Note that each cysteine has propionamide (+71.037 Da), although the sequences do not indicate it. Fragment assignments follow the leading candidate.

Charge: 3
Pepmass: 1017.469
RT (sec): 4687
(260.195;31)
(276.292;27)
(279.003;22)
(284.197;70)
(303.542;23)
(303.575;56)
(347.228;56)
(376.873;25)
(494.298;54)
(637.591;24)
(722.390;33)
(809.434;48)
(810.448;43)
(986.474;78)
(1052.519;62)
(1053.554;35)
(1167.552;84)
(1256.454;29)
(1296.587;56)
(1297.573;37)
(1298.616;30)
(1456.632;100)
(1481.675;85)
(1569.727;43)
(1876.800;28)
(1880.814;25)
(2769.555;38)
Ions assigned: y2 = 260.195, b3 = 284.197, y3 = 347.228, y4 = 494.298, y7 = 809.434, b8 = 986.474, y9 = 1052.519, y10 = 1167.552, y11 = 1296.587, b12 = 1456.632, y13 = 1481.675, b13 = 1569.727
What it could be:
1) ALVLDCHYPEDEIGQEDDQSDIFSIK, high
Mods: only the fixed ones | Calculated mass: 3049.3863 Da | Matched intensity: 62% | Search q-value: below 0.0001 | Protein match: Complement component 1 Q subcomponent-binding protein, mitochondrial (C1QBP, Q3T0B6) | Protein's organism: Bos taurus | Measured neutral mass: 3049.385 Da | Order taken from the database: A1-V3, L4-Y8, P9-E12, G14-Q15, D18-Q19, S20-I22, I25-K26

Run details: Taxon: Bos taurus. The sample: strain: German Holstein; material: kidney cortex and medulla; medium: total mixed ration, 15% crude protein. Protease for the digest: trypsin. Which instrument? Q Exactive HF.